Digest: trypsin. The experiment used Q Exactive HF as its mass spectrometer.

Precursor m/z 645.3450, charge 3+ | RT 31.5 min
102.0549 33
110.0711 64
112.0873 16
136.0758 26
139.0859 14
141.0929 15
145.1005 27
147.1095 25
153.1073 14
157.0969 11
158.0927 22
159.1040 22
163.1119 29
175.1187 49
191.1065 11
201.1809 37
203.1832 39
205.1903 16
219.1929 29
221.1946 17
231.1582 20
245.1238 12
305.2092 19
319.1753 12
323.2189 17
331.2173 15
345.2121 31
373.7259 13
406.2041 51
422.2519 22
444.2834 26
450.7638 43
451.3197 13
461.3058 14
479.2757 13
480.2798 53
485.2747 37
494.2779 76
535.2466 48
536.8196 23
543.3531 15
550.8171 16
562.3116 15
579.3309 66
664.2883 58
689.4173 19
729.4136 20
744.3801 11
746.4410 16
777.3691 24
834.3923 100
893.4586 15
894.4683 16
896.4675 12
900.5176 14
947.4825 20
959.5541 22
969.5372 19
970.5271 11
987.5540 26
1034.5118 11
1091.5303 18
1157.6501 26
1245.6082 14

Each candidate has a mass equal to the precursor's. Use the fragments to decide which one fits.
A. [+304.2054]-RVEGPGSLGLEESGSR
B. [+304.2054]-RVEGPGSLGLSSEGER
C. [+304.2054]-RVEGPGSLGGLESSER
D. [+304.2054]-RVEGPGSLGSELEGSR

(A)
b and y ions that find a matching peak: 25 for A, 22 for B, 21 for C and 22 for D.

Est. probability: 0.99
Marked peaks:
102.0549	immonium E
112.0873	immonium R-NH3
158.0927	y1-NH3+
175.1187	y1+
231.1582	b1++
245.1238	y2-NH3+
305.2092	cleaved tag
319.1753	y3+
345.2121	b3++
373.7259	b4++
406.2041	y4+
422.2519	b5++
450.7638	b6++
461.3058	b1+
485.2747	b7-H2O++
494.2779	b7++
535.2466	y5+
543.3531	b2-NH3+
550.8171	b8++
579.3309	b9++
664.2883	y6+
689.4173	b3+
729.4136	b4-NH3+
746.4410	b4+
777.3691	y7+
834.3923	y8+
900.5176	b6+
947.4825	y9+
959.5541	a7+
969.5372	b7-H2O+
970.5271	b7-NH3+
987.5540	b7+
1034.5118	y10+
1091.5303	y11+
1157.6501	b9+
1245.6082	y13+